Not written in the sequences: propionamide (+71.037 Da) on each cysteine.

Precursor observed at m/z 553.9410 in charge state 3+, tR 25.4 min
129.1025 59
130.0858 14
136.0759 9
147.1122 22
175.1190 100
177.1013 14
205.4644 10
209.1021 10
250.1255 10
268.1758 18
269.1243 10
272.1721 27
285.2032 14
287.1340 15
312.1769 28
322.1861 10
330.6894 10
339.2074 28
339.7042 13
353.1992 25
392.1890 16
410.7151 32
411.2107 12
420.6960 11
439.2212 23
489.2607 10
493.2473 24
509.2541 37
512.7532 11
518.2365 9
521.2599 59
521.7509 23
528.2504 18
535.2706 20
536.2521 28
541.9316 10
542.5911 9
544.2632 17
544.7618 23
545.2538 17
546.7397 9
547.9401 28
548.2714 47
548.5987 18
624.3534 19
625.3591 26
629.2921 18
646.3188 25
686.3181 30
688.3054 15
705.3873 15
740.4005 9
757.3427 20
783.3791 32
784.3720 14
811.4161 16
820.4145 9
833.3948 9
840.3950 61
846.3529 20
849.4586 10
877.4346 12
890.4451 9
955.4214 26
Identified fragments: 175.12 [y_1], 840.40 [y_8], 548.27 [p-NH3^3], 783.38 [y_7], 410.72 [b_6^2], 686.32 [y_6], 312.18 [y_2], 547.94 [p-H2O^3], 955.42 [y_9], 353.20 [b_5^2], 439.22 [b_7^2], 757.34 [y_13-H2O^2], 629.29 [y_5], 268.18 [b_2-NH3], 528.25 [y_4], 392.19 [y_7^2], 705.39 [b_5], 688.31 [y_12^2], 285.20 [b_2], 877.43 [b_7], 420.70 [y_8^2], 546.74 [y_10^2], 820.41 [b_6]
Proposed peptide: KRPWHDGPGTSEHR (confident, 99%)
PTMs: none
Elemental formula: C71H106N26O21
Calculated monoisotopic mass: 1658.8026 Da
Share of listed intensity explained: 45%
Bond coverage: 10 of 13
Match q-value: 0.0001
Protein: pre-mRNA 3' end processing protein WDR33 (WDR33, Q9C0J8)
Residues: 1232-1245
Precursor neutral mass: 1658.801 Da
Order not fixed by the main ion series: K1-R2, P3-W4, S11-E12

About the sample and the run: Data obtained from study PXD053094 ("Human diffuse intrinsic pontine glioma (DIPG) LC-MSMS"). Taxonomy: Homo sapiens. Recorded for this sample: material: anti-Flag immunoprecipitate from whole-cell lysate; extract: Flag affinity pull-down, SDS-PAGE gel bands. Proteins were subjected to digestion with trypsin. MS2 spectra: HCD, acquired on Q Exactive HF.